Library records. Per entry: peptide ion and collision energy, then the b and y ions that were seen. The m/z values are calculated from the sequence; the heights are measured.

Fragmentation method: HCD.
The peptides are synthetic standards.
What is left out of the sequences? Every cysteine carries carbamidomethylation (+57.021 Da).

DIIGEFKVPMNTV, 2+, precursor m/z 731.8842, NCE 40
229.118  100 <b2>
561.287  85 <y10²⁺>
219.134  36 <y2>
902.498  21 <b8>
399.224  15 <b4>
528.266  13 <b5>
342.202  13 <b3>
333.177  10 <y3>
660.339  10 <y6>
118.086  9 <y1>
500.279  8 <b9²⁺>
788.433  4 <y7>
935.502  3 <y8>
803.430  3 <b7>
1121.566  3 <y10>
464.217  3 <y4>

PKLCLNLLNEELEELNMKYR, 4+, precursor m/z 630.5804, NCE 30
784.375  100 <y12²⁺>
839.481  44 <b7>
598.311  38 <y9²⁺>
727.353  32 <y11²⁺>
662.832  29 <y10²⁺>
840.917  26 <y13²⁺>
726.397  23 <b6>
420.244  23 <b7²⁺>
711.361  18 <y5>
541.769  17 <y8²⁺>
953.487  15 <y7>
1082.530  14 <y8>
824.445  13 <y6>
338.182  11 <y2>
363.702  9 <b6²⁺>
952.565  9 <b8>
1195.614  8 <y9>
477.247  8 <y7²⁺>
954.480  8 <y15²⁺>
612.354  7 <b5>
466.277  7 <y3>
597.318  6 <y4>
412.726  6 <y6²⁺>
175.119  6 <y1>
226.155  5 <b2>
897.459  4 <y14²⁺>
1324.657  4 <y10>
476.786  4 <b8²⁺>
339.239  3 <b3>
533.807  3 <b9²⁺>
356.184  2 <y5²⁺>

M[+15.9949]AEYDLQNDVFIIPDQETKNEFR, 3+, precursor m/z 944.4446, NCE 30
1263.596  100 <y10>
632.302  65 <y10²⁺>
219.080  36 <b2>
348.122  32 <b3>
1376.680  20 <y11>
688.844  15 <y11²⁺>
1051.517  11 <y8>
322.187  10 <y2>
626.213  9 <b5>
1096.425  8 <b9>
1161.074  8 <y19²⁺>
923.458  8 <y7>
818.920  8 <y13²⁺>
982.989  7 <y16²⁺>
1489.765  7 <y12>
1636.833  7 <y13>
1242.606  7 <y20²⁺>
1195.494  7 <b10>
1166.544  6 <y9>
1103.561  6 <y18²⁺>
1047.019  5 <y17²⁺>
565.273  5 <y4>
739.297  5 <b6>
867.355  4 <b7>
794.416  4 <y6>
1342.562  4 <b11>
511.186  4 <b4>
175.119  3 <y1>
868.454  3 <y14²⁺>
226.119  3 <y3²⁺>
526.262  3 <y8²⁺>
693.368  3 <y5>

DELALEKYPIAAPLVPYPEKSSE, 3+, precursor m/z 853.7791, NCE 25
936.431  100 <y8>
706.377  33 <b13²⁺>
468.719  26 <y8²⁺>
657.851  26 <b12²⁺>
676.315  25 <y6>
1314.694  20 <b12>
623.322  20 <y11²⁺>
245.077  19 <b2>
762.919  17 <b14²⁺>
622.332  14 <b11²⁺>
148.060  11 <y1>
812.453  11 <b15²⁺>
1035.499  11 <y9>
429.198  10 <b4>
1243.657  7 <b11>
1245.636  6 <y11>
358.161  6 <b3>
658.840  6 <y12²⁺>
1206.639  6 <b22²⁺>
671.325  5 <b6>
799.420  5 <b7>
799.427  5 <y15²⁺>
962.483  5 <b8>
1172.620  5 <b10>
542.282  4 <b5>
586.814  4 <b10²⁺>
530.271  3 <b9²⁺>

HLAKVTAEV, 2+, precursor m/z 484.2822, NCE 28
251.150  100 <b2>
717.414  97 <y7>
425.743  96 <b8²⁺>
830.498  51 <y8>
721.436  39 <b7>
549.351  27 <b5>
118.086  26 <y1>
361.221  25 <b7²⁺>
850.478  24 <b8>
650.398  21 <b6>
247.129  20 <y2>
325.703  16 <b6²⁺>
322.187  16 <b3>
646.377  10 <y6>
450.282  9 <b4>
318.166  6 <y3>
359.211  5 <y7²⁺>
518.282  4 <y5>

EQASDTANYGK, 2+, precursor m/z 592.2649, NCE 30
926.421  100 <y9>
855.384  70 <y8>
768.352  53 <y7>
653.325  44 <y6>
204.134  31 <y2>
552.278  29 <y5>
258.108  27 <b2>
481.241  24 <y4>
367.198  22 <y3>
147.113  21 <y1>
329.146  7 <b3>

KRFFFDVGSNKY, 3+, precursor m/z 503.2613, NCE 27
568.273  100 <y5>
421.221  83 <b6²⁺>
841.436  44 <b6>
470.756  31 <b7²⁺>
667.341  27 <y6>
182.081  19 <y1>
782.368  19 <y7>
511.251  16 <y4>
663.851  16 <b11²⁺>
726.409  13 <b5>
363.708  12 <b5²⁺>
579.340  9 <b4>
310.176  9 <y2>
334.174  9 <y6²⁺>
599.804  8 <b10²⁺>
424.219  6 <y3>
499.266  4 <b8²⁺>
542.782  4 <b9²⁺>
940.504  3 <b7>
290.174  3 <b4²⁺>
284.640  3 <y5²⁺>
1198.600  3 <b10>
929.436  2 <y8>
432.272  2 <b3>

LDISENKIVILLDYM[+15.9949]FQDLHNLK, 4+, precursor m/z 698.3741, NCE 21
776.877  100 <y12²⁺>
833.419  72 <y13²⁺>
889.961  66 <y14²⁺>
720.335  61 <y11²⁺>
854.793  48 <y21³⁺>
817.098  36 <y20³⁺>
563.329  30 <b10²⁺>
1012.567  29 <b9>
506.787  26 <b9²⁺>
619.871  24 <b11²⁺>
913.499  22 <b8>
939.495  21 <y15²⁺>
1125.651  19 <b10>
893.135  19 <y22³⁺>
229.118  18 <b2>
800.415  14 <b7>
662.821  14 <y10²⁺>
457.253  13 <b8²⁺>
593.643  12 <y14³⁺>
555.948  11 <y13³⁺>
518.254  7 <y12³⁺>
676.413  6 <b12²⁺>
342.202  6 <b3>
788.087  5 <y19³⁺>
626.666  5 <y15³⁺>
400.711  5 <b7²⁺>
1238.735  4 <b11>
745.073  3 <y18³⁺>
733.927  3 <b13²⁺>
672.320  3 <b6>
429.234  2 <b4>
739.410  2 <y6>
996.037  2 <y16²⁺>
558.277  2 <b5>
511.299  2 <y4>
147.113  2 <y1>
867.468  2 <y7>
581.290  1 <y9²⁺>
624.383  1 <y5>
374.240  1 <y3>
260.197  1 <y2>
1665.830  1 <y13>

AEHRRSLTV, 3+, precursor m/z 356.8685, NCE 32
369.194  100 <b6²⁺>
118.086  52 <y1>
425.736  51 <b7²⁺>
434.759  47 <y7²⁺>
325.678  38 <b5²⁺>
499.281  28 <y8²⁺>
110.071  22 <imm(H)>
476.260  17 <b8²⁺>
201.087  16 <b2>
219.134  16 <y2>
419.250  7 <y4>
338.146  5 <b3>
494.247  5 <b4>

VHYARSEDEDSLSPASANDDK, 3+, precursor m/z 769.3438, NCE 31
817.369  100 <y8>
904.401  53 <y9>
409.188  46 <y8²⁺>
649.279  27 <y6>
720.316  22 <y7>
1289.539  18 <b11>
645.273  17 <b11²⁺>
491.210  11 <y4>
601.757  11 <b10²⁺>
262.140  11 <y2>
562.247  11 <y5>
452.704  11 <y9²⁺>
958.438  10 <b8>
745.331  10 <b13²⁺>
714.368  9 <b6>
1202.507  9 <b10>
544.244  8 <b9²⁺>
843.411  8 <b7>
1087.480  8 <b9>
147.113  8 <y1>
1489.655  6 <b13>
1104.517  6 <y11>
479.723  4 <b8²⁺>
1402.623  4 <b12>
377.167  3 <y3>

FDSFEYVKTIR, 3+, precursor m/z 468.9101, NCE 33
629.327  100 <y10²⁺>
175.119  70 <y1>
779.477  66 <y6>
908.520  62 <y7>
517.346  58 <y4>
571.814  51 <y9²⁺>
528.298  41 <y8²⁺>
616.414  41 <y5>
389.251  41 <y3>
454.764  36 <y7²⁺>
263.103  26 <b2>
390.242  21 <y6²⁺>

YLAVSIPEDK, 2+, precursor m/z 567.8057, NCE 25
858.457  100 <y8>
277.155  58 <b2>
688.351  46 <y6>
488.235  34 <y4>
348.192  34 <b3>
787.420  29 <y7>
601.319  7 <y5>
447.260  7 <b4>
971.541  5 <y9>
262.140  3 <y2>
486.274  2 <y9²⁺>
534.292  2 <b5>
647.376  1 <b6>
429.732  1 <y8²⁺>
147.113  1 <y1>
394.213  1 <y7²⁺>
391.182  1 <y3>
988.499  1 <b9>
873.472  1 <b8>
344.679  1 <y6²⁺>

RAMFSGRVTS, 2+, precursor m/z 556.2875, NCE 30
503.766  100 <b9²⁺>
403.708  80 <b7²⁺>
207.098  37 <y2>
955.467  35 <y9>
884.429  20 <y8>
506.254  15 <b4>
453.242  15 <b8²⁺>
753.389  13 <y7>
593.286  11 <b5>
606.321  11 <y6>
359.186  8 <b3>
650.308  7 <b6>
519.289  6 <y5>
106.050  6 <y1>
228.146  5 <b2>
104.052  2 <imm(M)>